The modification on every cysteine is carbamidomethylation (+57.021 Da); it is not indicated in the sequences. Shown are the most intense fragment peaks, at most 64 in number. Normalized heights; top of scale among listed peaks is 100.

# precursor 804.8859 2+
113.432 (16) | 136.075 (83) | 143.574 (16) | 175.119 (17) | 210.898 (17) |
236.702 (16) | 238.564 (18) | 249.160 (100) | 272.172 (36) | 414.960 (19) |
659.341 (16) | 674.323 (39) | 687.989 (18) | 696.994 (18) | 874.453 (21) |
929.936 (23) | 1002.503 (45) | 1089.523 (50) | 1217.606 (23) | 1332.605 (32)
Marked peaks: 136.075: imm Y; 175.119: y1; 249.160: a2; 272.172: y2; 674.323: y5; 874.453: y7; 1002.503: y9; 1089.523: y10; 1217.606: y11; 1332.605: y12
Rank 1: YIDQSGATVWSEPR
How sure: confident, 99%
Elemental formula: C71H105N19O24; Monoisotopic mass: 1607.7580 Da; Explained intensity: 72%; Cleavages seen: 8 of 13; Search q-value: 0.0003

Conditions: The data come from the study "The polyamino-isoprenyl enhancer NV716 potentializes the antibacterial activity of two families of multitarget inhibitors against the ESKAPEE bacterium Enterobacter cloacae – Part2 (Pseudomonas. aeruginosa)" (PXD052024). Source organism: Pseudomonas aeruginosa BWHPSA046. Conditions of this sample: strain: PAO1; material: total cell lysate; extract: streptavidin enrichment of desthiobiotin-clicked proteins. Proteolysis: trypsin. The experiment used Q Exactive Plus as its mass spectrometer. The software merged each recognised isotope cluster into one peak at charge 1.